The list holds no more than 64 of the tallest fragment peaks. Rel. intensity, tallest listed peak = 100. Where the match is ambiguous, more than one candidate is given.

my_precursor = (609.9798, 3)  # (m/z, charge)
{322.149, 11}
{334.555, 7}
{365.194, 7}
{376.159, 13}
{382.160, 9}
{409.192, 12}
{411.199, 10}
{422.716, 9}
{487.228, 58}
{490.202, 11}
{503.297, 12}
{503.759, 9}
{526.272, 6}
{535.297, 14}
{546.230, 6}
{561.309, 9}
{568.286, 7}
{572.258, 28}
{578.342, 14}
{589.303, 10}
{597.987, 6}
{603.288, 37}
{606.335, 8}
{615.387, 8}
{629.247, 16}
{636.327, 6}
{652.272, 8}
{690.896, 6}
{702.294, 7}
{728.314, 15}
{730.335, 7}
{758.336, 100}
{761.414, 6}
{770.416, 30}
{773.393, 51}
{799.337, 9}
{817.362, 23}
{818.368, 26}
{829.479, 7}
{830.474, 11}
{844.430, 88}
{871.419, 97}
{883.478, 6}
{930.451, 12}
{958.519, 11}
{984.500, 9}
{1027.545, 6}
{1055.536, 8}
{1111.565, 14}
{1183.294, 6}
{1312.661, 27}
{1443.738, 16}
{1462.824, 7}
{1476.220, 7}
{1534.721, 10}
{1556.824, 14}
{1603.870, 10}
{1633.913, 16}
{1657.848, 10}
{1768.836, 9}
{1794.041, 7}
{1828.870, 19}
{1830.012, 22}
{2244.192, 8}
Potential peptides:
- RHDYWLLAGIINHGY, 0.99
Intensity explained: 44%
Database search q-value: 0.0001
Protein: Chromodomain-helicase-DNA-binding protein 4 (Chd4, Q6PDQ2)
Position in protein: 1735-1749
Organism: Mus musculus
Residues whose order the peaks leave open: R1-D3, G9-I10, H13-Y15
Peak identities: 365.194 internal-INH, 376.159 y3, 409.192 b3, 422.716 y8++, 490.202 y4, 572.258 b4, 603.288 y5, 730.335 a5, 758.336 b5, 773.393 y7, 844.430 y8, 871.419 b6, 984.500 b7, 1027.545 a8, 1055.536 b8

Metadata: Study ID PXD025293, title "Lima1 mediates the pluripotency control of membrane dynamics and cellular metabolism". Organism(s): Mus musculus. Sample details: treatment: proximity-dependent biotinylation of Lima1 interactors; extract: anti-biotin antibody enrichment of biotinylated peptides. Proteins were digested with trypsin. Spectra from timsTOF Pro. Multiply charged fragments may be listed at their singly charged m/z, since the data were charge-deconvoluted.